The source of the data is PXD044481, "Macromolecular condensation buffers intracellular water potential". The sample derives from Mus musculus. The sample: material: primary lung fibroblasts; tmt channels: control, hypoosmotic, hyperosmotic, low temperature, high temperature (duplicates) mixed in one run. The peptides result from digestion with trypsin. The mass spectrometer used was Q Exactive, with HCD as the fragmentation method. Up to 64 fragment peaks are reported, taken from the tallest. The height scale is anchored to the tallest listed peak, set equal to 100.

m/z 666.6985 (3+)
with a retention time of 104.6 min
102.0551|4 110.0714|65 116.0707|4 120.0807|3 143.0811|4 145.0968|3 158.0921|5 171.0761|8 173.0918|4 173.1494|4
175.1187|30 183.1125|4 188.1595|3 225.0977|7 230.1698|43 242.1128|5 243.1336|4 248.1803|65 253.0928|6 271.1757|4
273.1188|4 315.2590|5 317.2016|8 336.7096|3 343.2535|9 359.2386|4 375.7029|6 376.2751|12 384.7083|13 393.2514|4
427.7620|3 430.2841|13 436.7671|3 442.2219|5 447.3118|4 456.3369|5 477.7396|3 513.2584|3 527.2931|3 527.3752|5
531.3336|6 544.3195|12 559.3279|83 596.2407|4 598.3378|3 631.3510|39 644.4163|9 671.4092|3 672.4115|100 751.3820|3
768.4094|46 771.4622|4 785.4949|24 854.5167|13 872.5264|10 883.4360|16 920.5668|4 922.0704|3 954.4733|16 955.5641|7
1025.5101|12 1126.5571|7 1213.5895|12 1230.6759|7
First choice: [+229.1629]-SLELISTAADHSNAAIR 0.99
Molecular formula: C82[13C]4H145N24[15N]O29
Precursor error: -0.4 ppm
Matched intensity: 80%
Cleavages seen: 14 of 16
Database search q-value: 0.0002
Source protein: FYVE, RhoGEF and PH domain-containing protein 3 (Fgd3, O88842)
Protein's organism: Mus musculus
Order not fixed by the main ion series: N13-A14, A15-I16
Ions assigned:
102.0551 immonium E
110.0714 immonium H
143.0811 internal AA
145.0968 internal TA-CO
158.0921 y1-NH3
173.0918 internal TA
175.1187 y1
225.0977 internal HS
230.1698 whole tag
243.1336 internal LE
253.0928 internal DH
271.1757 y2-NH3
273.1188 internal SNA
317.2016 b1
359.2386 y3
375.7029 y7-H2O 2+
384.7083 y7 2+
430.2841 b2
442.2219 y8 2+
477.7396 y9 2+
513.2584 y10 2+
527.2931 y5-NH3
531.3336 a3
544.3195 y5
559.3279 b3
631.3510 y6
644.4163 a4
672.4115 b4
751.3820 y7-NH3
768.4094 y7
785.4949 b5
854.5167 b6-H2O
872.5264 b6
883.4360 y8
954.4733 y9
955.5641 b7-H2O
1025.5101 y10
1126.5571 y11
1213.5895 y12
1230.6759 b10